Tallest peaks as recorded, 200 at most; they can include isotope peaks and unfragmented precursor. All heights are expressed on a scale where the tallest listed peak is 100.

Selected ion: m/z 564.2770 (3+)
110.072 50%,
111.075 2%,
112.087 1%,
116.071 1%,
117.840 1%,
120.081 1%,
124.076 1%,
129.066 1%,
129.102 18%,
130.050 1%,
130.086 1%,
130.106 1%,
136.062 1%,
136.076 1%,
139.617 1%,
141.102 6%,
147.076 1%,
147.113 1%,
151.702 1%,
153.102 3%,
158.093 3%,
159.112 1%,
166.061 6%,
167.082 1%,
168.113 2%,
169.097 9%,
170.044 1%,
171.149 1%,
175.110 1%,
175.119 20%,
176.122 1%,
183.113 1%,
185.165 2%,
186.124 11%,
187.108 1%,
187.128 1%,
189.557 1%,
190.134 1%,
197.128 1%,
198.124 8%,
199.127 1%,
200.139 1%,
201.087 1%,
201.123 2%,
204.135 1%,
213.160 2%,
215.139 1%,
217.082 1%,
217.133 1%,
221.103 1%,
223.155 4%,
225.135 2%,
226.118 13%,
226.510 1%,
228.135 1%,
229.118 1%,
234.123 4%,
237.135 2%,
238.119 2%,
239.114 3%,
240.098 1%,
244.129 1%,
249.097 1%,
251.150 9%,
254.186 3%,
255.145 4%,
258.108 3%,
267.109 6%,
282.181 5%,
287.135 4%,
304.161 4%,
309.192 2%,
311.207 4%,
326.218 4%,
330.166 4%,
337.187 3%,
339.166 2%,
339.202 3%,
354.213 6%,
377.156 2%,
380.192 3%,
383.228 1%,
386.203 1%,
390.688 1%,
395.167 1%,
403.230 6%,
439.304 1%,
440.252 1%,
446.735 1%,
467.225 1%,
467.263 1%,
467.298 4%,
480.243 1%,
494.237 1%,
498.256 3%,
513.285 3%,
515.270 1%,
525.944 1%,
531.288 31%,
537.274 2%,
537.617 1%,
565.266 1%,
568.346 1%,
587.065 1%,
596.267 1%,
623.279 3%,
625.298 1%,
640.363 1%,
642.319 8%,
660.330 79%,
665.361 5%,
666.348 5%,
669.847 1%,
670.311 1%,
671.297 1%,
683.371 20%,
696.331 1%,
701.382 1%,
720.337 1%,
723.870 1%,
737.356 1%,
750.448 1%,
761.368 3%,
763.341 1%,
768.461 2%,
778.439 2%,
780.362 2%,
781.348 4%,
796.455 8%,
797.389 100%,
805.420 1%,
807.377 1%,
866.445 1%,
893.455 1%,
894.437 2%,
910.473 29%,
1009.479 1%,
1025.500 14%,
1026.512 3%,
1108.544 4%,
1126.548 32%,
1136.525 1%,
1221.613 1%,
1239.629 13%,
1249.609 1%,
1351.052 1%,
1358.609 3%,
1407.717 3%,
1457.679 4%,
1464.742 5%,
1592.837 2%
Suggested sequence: KGS[Phospho]VLTDIHEQVER - 99%
PTMs: phosphorylation on S3; Error: +0.3 ppm; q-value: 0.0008; Source protein: CARD domain-containing protein (A0A913WVH2); Observed mass: 1689.809 Da; Residues the ladder does not order: K1-G2
Assignments: immonium H 110.072; immonium H M+1 111.075; immonium R-NH3 112.087; y1-NH3 158.093; b2-H2O 168.113; b2-NH3 169.097; y1 175.119; y1 M+1 176.122; internal VL-CO 185.165; b2 186.124; b2 M+1 187.128; internal LT-H2O 197.128; internal QV-CO 200.139; internal DI-CO 201.123; internal VL 213.160; internal LT 215.139; internal TD 217.082; internal IH-CO 223.155; internal QV 228.135; internal DI 229.118; internal HE-CO 239.114; internal EQ-H2O 240.098; internal HE-H2O 249.097; internal IH 251.150; b3-H3PO4 255.145; internal EQ 258.108; internal HE 267.109; y2-NH3 287.135; y2 304.161; internal LTD 330.166; b4-H3PO4 354.213; internal HEQ-H2O 377.156; internal IHE 380.192; y3-NH3 386.203; y6-NH3^2 390.688; internal HEQ 395.167; y3 403.230; y7-H2O^2 446.735; internal TDIH 467.225; b9-H3PO4^2 467.263; b5-H3PO4 467.298; internal HEQV 494.237; y4 531.288; b6-H3PO4 568.346; y5-H2O 642.319; y5 660.330; y11^2 669.847; b7-H3PO4 683.371; b7-H2O 763.341; y6-NH3 780.362; b7 781.348; b8-H3PO4 796.455; y6 797.389; y7-NH3 893.455; b8 894.437; y7 910.473; y8 1025.500; y8 M+1 1026.512; y9-H2O 1108.544; y9 1126.548; y10-H2O 1221.613; y10 1239.629; y12-H3PO4 1407.717; y13-H3PO4 1464.742

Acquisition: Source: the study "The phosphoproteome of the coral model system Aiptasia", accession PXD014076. Sample: Exaiptasia diaphana. For digestion, trypsin was used. Multiply charged fragments may be listed at their singly charged m/z, since the data were charge-deconvoluted.